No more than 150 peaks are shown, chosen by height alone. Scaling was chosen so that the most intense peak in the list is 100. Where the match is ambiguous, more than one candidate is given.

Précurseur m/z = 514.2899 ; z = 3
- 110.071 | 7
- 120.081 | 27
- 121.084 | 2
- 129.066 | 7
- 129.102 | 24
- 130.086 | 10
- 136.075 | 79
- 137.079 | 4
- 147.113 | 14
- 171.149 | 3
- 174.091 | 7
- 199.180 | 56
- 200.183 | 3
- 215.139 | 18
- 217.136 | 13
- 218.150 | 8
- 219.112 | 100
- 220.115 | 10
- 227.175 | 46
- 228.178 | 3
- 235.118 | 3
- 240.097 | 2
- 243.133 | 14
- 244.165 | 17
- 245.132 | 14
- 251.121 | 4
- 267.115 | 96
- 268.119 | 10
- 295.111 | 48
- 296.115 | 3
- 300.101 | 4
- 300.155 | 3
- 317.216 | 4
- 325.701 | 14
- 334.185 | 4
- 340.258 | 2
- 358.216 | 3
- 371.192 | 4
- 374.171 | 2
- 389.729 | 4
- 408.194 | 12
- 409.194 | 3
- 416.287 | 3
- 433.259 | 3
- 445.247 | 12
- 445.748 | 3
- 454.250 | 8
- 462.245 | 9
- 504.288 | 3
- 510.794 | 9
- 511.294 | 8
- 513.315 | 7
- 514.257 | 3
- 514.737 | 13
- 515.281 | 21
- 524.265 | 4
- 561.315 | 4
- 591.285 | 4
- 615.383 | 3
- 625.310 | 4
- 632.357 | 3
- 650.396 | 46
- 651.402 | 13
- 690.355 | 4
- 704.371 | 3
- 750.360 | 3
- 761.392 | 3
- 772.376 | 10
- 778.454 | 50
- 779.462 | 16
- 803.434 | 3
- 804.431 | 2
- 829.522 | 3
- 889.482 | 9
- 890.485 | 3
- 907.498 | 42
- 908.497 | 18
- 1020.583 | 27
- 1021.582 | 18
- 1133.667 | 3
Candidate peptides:
- YMLLLEGAPHVVAK | very strong, 99%
Mods: none | Chemical formula: C72H117N17O18S | Theoretical neutral mass: 1539.8483 Da | Explained intensity: 74% | Bonds covered: 10 of 13 | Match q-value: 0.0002 | Residues whose order the peaks leave open: Y1-M2, G7-A8, P9-H10
Matched peaks: 110.071 -> Imm-H; 129.066 -> GA internal; 129.102 -> y1-H2O+; 130.086 -> y1-NH3+; 136.075 -> Imm-Y; 137.079 -> Imm-Y isotope; 147.113 -> y1+; 199.180 -> LL-CO internal; 200.183 -> LL-CO internal isotope; 215.139 -> LE-CO internal; 217.136 -> ML-CO internal; 218.150 -> y2+; 227.175 -> LL internal; 228.178 -> LL internal isotope; 235.118 -> PH internal; 243.133 -> LE internal; 245.132 -> ML internal; 267.115 -> a2+; 268.119 -> a2+ isotope; 295.111 -> b2+; 296.115 -> b2+ isotope; 300.155 -> LEG internal; 317.216 -> y3+; 325.701 -> y6++; 334.185 -> PHV internal; 340.258 -> LLL internal; 358.216 -> MLL internal; 371.192 -> LEGA internal; 389.729 -> y8++; 408.194 -> b3+; 409.194 -> b3+ isotope; 416.287 -> y4+; 445.247 -> y9-H2O++; 445.748 -> y9-H2O++ isotope; 454.250 -> y9++; 504.288 -> PHVVA internal; 510.794 -> y10++; 511.294 -> y10++ isotope; 650.396 -> y6+; 651.402 -> y6+ isotope; 778.454 -> y8+; 779.462 -> y8+ isotope; 889.482 -> y9-H2O+; 890.485 -> y9-H2O+ isotope; 907.498 -> y9+; 908.497 -> y9+ isotope; 1020.583 -> y10+; 1021.582 -> y10+ isotope; 1133.667 -> y11+

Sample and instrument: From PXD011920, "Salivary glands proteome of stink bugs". Recorded for this sample: material: salivary glands (mature females); extract: soluble protein, trypsin digest. Proteolytic enzyme: trypsin. The instrument in this experiment was Q Exactive Plus.